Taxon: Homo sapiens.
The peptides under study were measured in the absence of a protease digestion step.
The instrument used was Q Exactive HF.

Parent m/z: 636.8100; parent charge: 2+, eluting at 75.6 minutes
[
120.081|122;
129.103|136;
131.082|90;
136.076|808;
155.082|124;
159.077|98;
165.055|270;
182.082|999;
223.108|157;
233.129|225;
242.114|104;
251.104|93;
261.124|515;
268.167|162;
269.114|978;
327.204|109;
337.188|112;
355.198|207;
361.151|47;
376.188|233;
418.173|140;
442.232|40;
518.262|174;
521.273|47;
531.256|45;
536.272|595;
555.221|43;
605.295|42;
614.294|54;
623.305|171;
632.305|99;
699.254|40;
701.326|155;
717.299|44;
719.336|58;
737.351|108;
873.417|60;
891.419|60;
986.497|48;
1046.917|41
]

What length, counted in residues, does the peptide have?
The peptide is 13 residues long.

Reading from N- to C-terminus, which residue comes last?
Tyrosine, i.e. Y.

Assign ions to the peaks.
y1 182.082, y2 269.114, y5 536.272, y6 623.305, b2 159.077, b8 737.351, b10 891.419, y2-H2O 251.104, y5-H2O 518.262, y6-H2O 605.295, b4-H2O 361.151, b5-H2O 418.173, b6-H2O 531.256, b7-H2O 632.305, b8-H2O 719.336, b10-H2O 873.417, b11-H2O 986.497, a2 131.082, PG internal 155.082, SPG internal 242.114, PGL internal 268.167, SPGL internal 355.198, imm(Y) 136.076

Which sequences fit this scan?
1. SAYGGLTSPGLSY (99%)